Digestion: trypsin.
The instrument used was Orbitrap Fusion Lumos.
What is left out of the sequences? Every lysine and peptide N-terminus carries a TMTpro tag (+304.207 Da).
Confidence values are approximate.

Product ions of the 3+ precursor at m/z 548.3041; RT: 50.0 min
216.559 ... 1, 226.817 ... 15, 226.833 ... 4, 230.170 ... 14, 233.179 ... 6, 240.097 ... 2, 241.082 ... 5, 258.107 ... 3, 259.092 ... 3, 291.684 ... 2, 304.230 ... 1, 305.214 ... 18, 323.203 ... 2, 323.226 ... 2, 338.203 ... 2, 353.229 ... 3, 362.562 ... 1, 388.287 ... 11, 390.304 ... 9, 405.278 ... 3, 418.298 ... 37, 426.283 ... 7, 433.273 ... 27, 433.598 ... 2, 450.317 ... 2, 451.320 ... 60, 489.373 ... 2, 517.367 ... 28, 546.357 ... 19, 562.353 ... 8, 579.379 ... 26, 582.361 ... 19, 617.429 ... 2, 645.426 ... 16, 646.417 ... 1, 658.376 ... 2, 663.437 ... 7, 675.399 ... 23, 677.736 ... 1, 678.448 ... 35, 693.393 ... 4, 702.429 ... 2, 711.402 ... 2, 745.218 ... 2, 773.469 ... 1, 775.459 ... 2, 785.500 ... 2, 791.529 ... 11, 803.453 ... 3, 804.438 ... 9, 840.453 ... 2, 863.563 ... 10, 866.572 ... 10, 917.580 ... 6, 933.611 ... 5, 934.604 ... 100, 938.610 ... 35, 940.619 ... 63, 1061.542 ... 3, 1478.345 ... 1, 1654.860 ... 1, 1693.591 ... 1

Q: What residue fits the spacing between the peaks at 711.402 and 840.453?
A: gap=129.051; residue=glutamate (E); residue mass=129.043

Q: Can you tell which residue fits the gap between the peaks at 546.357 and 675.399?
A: The residue matching the gap of 129.042 is glutamate (E), residue mass 129.043.

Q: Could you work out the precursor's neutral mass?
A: The calculation (m/z − 1.00728) × 3 returns 1641.890 Da.

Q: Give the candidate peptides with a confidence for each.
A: QLEQEQ(deam)MK (prob. 0.98)

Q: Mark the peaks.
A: 291.684: y2^2; 305.214: intact tag; 405.278: a1; 433.273: b1; 451.320: y1; 546.357: b2; 582.361: y2; 658.376: b3-17; 675.399: b3; 693.393: y3-18; 711.402: y3; 775.459: a4; 803.453: b4; 840.453: y4; 1061.542: b6

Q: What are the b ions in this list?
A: b1, b2, b3, b4 and b6.

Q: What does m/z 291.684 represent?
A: The m/z 291.684 peak is y2^2, meaning the last 2 residues (MK), charge 2+.

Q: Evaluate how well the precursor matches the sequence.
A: The theoretical m/z is 548.3037, which gives an error of +0.7 ppm.